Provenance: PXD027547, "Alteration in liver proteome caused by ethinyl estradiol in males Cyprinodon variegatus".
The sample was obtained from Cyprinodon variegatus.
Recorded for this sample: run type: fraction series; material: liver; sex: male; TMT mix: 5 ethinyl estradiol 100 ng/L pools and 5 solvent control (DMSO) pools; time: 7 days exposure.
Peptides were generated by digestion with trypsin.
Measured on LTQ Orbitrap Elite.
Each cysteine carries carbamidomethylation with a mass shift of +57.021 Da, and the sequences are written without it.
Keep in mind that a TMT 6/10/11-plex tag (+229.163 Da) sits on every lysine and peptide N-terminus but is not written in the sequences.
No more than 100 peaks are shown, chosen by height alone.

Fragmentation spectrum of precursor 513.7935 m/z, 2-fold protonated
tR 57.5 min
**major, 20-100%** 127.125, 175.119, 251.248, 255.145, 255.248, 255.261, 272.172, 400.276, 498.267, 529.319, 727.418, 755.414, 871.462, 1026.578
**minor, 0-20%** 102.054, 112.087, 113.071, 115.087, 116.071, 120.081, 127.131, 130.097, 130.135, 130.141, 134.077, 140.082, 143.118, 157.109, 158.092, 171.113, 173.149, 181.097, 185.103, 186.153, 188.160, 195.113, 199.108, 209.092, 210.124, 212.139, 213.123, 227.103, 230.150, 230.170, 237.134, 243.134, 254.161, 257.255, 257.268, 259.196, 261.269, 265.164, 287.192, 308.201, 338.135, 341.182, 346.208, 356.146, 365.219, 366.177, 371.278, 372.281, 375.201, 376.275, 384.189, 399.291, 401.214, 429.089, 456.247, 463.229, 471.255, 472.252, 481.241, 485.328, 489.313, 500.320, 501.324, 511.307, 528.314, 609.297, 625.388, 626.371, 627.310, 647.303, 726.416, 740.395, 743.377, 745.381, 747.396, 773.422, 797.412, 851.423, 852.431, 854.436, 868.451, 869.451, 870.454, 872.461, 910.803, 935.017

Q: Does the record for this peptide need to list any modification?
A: No, there is none to report.

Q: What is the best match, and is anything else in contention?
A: GLEPEPR, 99%

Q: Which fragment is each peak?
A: 175.119 y(1), 272.172 y(2), 401.214 y(3), 498.267 y(4), 627.310 y(5), 740.395 y(6), 287.192 b(1), 400.276 b(2), 529.319 b(3), 626.371 b(4), 755.414 b(5), 157.109 y(1)-H2O, 158.092 y(1)-NH3, 254.161 y(2)-H2O, 255.145 y(2)-NH3, 384.189 y(3)-NH3, 481.241 y(4)-NH3, 609.297 y(5)-H2O, 511.307 b(3)-H2O, 259.196 a(1), 372.281 a(2), 501.324 a(3), 727.418 a(5), 1026.578 parent, 199.108 EP-CO internal, 209.092 EP-H2O internal, 227.103 EP internal, 243.134 LE internal, 338.135 EPE-H2O internal, 356.146 EPE internal, 102.054 immonium E, 112.087 immonium R-NH3, 230.170 tag ion, 127.125 tag reporter, 127.131 tag reporter, 130.135 tag reporter, 130.141 tag reporter

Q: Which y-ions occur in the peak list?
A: y1, y2, y3, y4, y5 and y6.

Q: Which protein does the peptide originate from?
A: Sulfurtransferase (A0A3Q2GHI2), residues 192 to 198; it is shared, with other genes numbering 1.

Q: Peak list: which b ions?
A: b1, b2, b3, b4 and b5.